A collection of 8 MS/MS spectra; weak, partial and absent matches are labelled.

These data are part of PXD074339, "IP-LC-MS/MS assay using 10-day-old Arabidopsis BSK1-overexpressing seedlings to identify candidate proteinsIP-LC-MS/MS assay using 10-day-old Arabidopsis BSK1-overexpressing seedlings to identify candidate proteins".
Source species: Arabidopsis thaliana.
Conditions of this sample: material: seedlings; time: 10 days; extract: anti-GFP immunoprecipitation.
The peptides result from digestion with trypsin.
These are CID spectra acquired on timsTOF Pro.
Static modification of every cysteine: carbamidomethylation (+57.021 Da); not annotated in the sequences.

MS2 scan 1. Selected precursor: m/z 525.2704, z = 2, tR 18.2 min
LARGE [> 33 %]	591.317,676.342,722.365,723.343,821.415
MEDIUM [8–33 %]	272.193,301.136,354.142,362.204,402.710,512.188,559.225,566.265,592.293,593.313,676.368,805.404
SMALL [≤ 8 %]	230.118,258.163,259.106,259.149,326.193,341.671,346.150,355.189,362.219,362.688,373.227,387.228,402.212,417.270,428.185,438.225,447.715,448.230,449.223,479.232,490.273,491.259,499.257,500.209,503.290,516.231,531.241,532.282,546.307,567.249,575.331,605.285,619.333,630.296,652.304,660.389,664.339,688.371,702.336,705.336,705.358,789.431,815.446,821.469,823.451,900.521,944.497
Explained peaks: none made
Best match: not identified
Observed mass: 1048.526 Da

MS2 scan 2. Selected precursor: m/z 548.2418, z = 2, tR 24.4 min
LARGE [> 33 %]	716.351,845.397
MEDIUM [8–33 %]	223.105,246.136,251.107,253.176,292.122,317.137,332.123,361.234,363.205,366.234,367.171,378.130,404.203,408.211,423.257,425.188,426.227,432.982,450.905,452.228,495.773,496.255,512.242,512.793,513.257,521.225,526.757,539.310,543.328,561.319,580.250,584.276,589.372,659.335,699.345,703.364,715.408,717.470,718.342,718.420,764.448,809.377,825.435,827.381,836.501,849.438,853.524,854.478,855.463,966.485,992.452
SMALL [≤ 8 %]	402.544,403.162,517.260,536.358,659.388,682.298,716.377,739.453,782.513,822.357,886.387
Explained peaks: none made
Best match: unidentified
Observed mass: 1094.469 Da

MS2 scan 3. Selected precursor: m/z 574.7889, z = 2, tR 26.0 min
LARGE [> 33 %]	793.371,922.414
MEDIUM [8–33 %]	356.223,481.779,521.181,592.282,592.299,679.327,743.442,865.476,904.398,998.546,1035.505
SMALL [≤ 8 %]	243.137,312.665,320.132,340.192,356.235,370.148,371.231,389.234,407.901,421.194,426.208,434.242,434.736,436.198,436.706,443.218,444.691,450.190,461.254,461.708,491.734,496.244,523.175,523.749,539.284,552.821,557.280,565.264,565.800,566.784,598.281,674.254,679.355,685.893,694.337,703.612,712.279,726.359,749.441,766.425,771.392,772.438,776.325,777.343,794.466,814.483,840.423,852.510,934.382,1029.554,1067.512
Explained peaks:
y5+ 592.282
y6+ +S 679.327
y7+ +N 793.371
y8+ +E 922.414
y8++ 461.708
y9+ +L 1035.505
b3+ +LLE 356.223
y8-H2O+ 904.398
b5-H2O+ 539.284
prec-H2O++ 565.800
internal LE 243.137
Best match: LLENSGWSSR
Chance of being right: 0.95
Monoisotopic mass: 1147.5622 Da; Error: +0.9 ppm; Observed mass: 1147.563 Da; Residues the ladder does not order: G6-R10

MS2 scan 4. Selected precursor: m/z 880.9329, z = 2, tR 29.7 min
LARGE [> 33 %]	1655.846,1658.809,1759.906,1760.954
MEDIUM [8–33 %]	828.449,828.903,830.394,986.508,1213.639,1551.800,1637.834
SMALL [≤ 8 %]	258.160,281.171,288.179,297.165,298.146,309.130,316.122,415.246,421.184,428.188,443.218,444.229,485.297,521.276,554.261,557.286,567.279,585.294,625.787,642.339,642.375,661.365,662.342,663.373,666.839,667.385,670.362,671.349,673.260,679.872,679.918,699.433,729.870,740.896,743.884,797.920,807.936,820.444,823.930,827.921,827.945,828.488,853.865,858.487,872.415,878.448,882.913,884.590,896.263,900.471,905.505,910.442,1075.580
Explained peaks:
y4+ 557.286
y5+ +L 670.362
y7+ +CR 986.508
y13-H2O+ 1655.846
y13-NH3++ 828.903
prec-NH3++ 872.415
Best match: SCVSIDLCRLLHCK
Chance of being right: 0.25
Observed mass: 1759.851 Da

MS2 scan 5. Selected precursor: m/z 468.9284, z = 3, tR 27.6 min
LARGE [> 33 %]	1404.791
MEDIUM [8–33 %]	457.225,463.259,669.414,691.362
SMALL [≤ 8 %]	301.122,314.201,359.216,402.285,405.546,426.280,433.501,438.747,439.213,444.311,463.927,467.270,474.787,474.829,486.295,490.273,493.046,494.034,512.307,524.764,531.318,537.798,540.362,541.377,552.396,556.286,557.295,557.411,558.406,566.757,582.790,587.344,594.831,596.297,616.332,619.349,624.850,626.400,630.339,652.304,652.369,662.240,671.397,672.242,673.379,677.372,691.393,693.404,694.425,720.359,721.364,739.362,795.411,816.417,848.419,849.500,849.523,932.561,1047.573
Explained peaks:
y3+ +IRR 444.311
y6+ +YEI 849.500
y7++ +V 474.787
y10++ +NAD 624.850
b4+ 457.225
b5+ +V 556.286
y4-NH3+ 540.362
y5-NH3+ 669.414
y10-NH3++ 616.332
b4-H2O+ 439.213
a3+ 314.201
prec-NH3+++ 463.259
Best match: RNADVYEIIRR
Chance of being right: 0.75
Observed mass: 1403.763 Da

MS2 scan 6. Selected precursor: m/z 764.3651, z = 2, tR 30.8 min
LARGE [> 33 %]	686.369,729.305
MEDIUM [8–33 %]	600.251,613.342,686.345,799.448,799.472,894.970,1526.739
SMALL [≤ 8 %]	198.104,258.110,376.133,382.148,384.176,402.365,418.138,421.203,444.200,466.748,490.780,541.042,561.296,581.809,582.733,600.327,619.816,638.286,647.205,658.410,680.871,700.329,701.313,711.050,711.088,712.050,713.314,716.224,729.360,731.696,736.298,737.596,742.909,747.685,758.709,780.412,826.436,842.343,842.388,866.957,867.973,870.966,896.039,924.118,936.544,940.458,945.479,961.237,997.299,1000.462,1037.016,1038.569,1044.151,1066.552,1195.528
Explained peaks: none made
Best match: no reliable match
Observed mass: 1526.716 Da

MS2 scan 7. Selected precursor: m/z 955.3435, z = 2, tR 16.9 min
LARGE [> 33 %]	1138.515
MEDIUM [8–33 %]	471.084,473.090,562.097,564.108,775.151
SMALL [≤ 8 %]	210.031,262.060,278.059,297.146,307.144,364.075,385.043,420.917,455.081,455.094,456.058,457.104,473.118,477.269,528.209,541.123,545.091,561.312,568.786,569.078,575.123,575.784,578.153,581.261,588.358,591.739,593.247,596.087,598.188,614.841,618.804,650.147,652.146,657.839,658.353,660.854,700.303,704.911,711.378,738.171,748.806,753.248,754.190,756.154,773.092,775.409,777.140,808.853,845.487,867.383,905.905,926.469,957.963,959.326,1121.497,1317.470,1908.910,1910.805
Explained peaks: none made
Best match: not identified
Observed mass: 1908.672 Da

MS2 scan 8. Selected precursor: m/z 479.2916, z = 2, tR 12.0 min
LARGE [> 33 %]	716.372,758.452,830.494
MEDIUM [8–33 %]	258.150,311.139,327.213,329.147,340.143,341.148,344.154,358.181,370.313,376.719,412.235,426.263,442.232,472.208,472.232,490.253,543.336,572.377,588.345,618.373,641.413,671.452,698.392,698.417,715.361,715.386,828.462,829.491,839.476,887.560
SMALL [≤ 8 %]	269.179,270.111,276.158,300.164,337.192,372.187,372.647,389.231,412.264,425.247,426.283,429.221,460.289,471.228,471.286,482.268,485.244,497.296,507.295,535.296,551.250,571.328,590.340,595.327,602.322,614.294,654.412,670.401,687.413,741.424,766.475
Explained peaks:
y5+ 588.345
y6+ +V 687.413
y7+ +A 758.452
y8+ +A 829.491
b7+ 698.392
y7-NH3+ 741.424
b5-NH3+ 482.268
a7+ 670.401
Best match: KAAVEAQLK
Chance of being right: 0.85
Monoisotopic mass: 956.5655 Da; Error: +3.3 ppm; Observed mass: 956.569 Da; Residues the ladder does not order: E5-Q7, L8-K9